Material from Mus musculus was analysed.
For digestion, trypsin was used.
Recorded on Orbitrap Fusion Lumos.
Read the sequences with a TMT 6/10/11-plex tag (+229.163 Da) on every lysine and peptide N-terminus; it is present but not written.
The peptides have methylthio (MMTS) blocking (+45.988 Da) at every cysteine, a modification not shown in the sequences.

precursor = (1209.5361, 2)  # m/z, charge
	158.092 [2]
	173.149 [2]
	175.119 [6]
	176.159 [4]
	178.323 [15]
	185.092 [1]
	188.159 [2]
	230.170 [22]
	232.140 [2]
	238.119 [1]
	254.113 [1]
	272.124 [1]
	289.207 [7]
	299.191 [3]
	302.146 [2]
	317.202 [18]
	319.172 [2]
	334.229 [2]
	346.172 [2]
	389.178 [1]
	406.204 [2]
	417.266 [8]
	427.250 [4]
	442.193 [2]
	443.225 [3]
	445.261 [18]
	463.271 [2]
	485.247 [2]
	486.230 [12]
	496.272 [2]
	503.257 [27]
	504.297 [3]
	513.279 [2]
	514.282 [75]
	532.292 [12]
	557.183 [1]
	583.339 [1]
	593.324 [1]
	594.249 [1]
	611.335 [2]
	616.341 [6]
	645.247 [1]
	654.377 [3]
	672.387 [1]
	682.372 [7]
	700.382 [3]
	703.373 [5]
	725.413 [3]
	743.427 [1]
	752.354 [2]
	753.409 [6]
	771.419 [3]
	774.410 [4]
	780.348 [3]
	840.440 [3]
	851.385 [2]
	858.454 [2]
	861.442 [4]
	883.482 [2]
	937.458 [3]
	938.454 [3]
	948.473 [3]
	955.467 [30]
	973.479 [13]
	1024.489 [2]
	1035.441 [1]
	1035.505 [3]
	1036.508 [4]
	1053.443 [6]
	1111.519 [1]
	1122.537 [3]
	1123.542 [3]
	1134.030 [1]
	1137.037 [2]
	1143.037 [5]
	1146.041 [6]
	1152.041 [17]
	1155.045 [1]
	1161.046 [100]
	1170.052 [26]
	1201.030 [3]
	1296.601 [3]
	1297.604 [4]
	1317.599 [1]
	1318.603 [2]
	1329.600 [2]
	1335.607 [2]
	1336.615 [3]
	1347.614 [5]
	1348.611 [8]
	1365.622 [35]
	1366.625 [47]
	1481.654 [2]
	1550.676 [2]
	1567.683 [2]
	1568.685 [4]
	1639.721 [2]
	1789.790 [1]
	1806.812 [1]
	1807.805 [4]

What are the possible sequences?
SQSPAASDCSSSSSSASLPSSGR
Posterior probability: 0.99
Also possible: n/a

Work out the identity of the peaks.
514.282: b_3-H2O; 955.467: b_8-H2O; 503.257: y_5; 230.170: whole tag; 317.202: b_1; 445.261: b_2; 973.479: b_8; 532.292: b_3; 486.230: y_5-NH3; 417.266: a_2; 682.372: b_5-H2O; 289.207: a_1; 753.409: b_6-H2O; 175.119: y_1; 616.341: y_6; 703.373: y_7; 774.410: y_8; 861.442: y_9; 427.250: b_2-H2O; 1036.508: y_11 M+1; 1297.604: y_14 M+1; 771.419: b_6; 1035.505: y_11; 700.382: b_5; 948.473: y_10; 504.297: a_3; 840.440: b_7-H2O; 1123.542: y_12 M+1; 1122.537: y_12; 1296.601: y_14; 1201.030: p-NH3++; 442.193: internal PAASD; 232.140: y_2; 406.204: y_4; 319.172: y_3; 611.335: b_4-H2O; 158.092: y_1-NH3; 302.146: y_3-NH3; 858.454: b_7; 485.247: y_5-H2O; 672.387: a_5; 254.113: internal PSS-H2O; 743.427: a_6; 272.124: internal PSS; 185.092: internal SP; 389.178: y_4-NH3

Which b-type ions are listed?
b1, b2, b3, b5, b6, b7 and b8.

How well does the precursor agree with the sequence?
The expected m/z is 1209.5392, making the error -2.5 ppm.

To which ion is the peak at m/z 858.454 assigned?
You are looking at b_7 at m/z 858.454, which corresponds to the first 7 residues (SQSPAAS), charge 1+.

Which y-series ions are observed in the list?
y1, y2, y3, y4, y5, y6, y7, y8, y9, y10, y11, y12 and y14.